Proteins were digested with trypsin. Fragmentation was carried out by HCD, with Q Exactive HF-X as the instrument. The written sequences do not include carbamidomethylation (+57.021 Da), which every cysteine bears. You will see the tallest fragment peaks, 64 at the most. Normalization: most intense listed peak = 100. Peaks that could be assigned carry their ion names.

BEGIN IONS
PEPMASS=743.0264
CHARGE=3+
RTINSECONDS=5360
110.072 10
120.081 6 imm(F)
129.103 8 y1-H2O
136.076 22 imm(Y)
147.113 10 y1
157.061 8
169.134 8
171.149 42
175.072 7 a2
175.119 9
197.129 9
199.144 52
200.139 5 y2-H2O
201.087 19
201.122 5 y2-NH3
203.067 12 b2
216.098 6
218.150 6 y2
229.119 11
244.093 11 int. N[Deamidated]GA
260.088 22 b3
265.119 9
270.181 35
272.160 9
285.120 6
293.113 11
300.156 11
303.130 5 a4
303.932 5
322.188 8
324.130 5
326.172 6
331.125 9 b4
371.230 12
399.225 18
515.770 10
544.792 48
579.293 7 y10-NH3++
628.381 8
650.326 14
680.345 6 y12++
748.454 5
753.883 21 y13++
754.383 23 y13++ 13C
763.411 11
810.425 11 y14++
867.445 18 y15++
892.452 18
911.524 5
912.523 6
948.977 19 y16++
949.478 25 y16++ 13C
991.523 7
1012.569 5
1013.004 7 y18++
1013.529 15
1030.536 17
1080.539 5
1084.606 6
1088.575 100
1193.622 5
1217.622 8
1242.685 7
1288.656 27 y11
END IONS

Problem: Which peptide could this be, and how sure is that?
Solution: SN[Deamidated]GAYNIFANDRESIENLAK (confidence 0.95)

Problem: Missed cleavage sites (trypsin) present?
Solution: Total missed: 1 (after R12).